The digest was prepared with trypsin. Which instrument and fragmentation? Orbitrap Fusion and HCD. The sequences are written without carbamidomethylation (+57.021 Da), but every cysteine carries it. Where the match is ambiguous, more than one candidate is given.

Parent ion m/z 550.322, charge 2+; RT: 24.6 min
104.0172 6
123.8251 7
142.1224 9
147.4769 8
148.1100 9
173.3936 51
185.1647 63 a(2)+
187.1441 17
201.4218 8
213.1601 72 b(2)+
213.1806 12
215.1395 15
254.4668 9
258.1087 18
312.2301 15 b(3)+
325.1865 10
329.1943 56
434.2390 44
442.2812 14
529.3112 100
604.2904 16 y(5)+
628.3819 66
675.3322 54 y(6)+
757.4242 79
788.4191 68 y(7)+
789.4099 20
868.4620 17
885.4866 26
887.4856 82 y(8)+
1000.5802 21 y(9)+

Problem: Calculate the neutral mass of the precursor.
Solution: The neutral mass is 1098.629 Da, from (m/z − 1.00728) × 2.

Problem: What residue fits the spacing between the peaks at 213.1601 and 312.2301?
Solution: The two peaks differ by 99.0700; this matches valine (V), residue mass 99.0684.

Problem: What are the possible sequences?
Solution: VLVLAQEEAK
Match confidence: very strong, 99%
Probably mixed in: LTQEVSLPGR/2 at m/z 550.31, with 215.1395 b(2)+; 329.1943 y(3)+; 442.2812 y(4)+; 529.3112 y(5)+; 628.3819 y(6)+; 757.4242 y(7)+; 885.4866 y(8)+